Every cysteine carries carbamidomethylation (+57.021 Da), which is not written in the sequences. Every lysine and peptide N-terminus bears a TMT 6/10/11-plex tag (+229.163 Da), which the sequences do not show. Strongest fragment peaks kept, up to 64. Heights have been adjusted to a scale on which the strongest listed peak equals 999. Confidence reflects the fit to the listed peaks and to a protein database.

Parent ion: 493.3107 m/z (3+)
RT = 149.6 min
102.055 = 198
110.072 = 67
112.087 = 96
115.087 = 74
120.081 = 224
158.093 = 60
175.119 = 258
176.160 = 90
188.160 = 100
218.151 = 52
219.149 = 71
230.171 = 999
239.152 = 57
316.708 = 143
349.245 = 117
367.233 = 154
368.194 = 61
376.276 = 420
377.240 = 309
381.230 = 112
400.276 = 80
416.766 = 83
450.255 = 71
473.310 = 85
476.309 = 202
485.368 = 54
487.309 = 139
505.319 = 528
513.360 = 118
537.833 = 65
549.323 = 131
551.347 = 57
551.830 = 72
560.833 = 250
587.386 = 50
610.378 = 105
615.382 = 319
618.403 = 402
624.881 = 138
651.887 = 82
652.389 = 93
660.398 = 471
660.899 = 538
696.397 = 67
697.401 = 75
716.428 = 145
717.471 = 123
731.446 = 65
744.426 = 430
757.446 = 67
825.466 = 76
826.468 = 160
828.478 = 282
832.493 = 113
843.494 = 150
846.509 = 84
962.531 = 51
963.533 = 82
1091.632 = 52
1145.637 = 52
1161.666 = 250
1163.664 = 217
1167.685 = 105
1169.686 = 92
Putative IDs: {"FVREVLEK": "99%"}
Mods: only the fixed ones | Formula: C63[13C]8H118N14[15N]2O17 | Precursor error: +2.2 ppm | Matched intensity: 49% | Source protein: Nuclear cap-binding protein subunit 1 (Ncbp1, Q3UYV9) | Location: 448-455 | Taxon: Mus musculus | Neutral mass: 1476.910 Da | Stretches of unproven order: none
What each peak is:
376.276: y1
505.319: y2
618.403: y3
717.471: y4
846.509: y5
551.347: y7(2+)
377.240: b1
476.309: b2
316.708: b3(2+)
381.230: b4(2+)
487.309: b6(2+)
551.830: b7(2+)
615.382: b3-NH3
744.426: b4-NH3
843.494: b5-NH3
349.245: a1
102.055: imm E
112.087: imm R-NH3
120.081: imm F
230.171: tag ion

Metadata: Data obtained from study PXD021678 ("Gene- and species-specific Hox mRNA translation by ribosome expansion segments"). Species: Mus musculus. Conditions of this sample: strain: C3H/10T1/2; material: cell lysate; extract: 4xS1m aptamer RNA pulldown, RNase A eluate. Protease used: trypsin. Instrument and fragmentation method: LTQ Orbitrap Elite, HCD.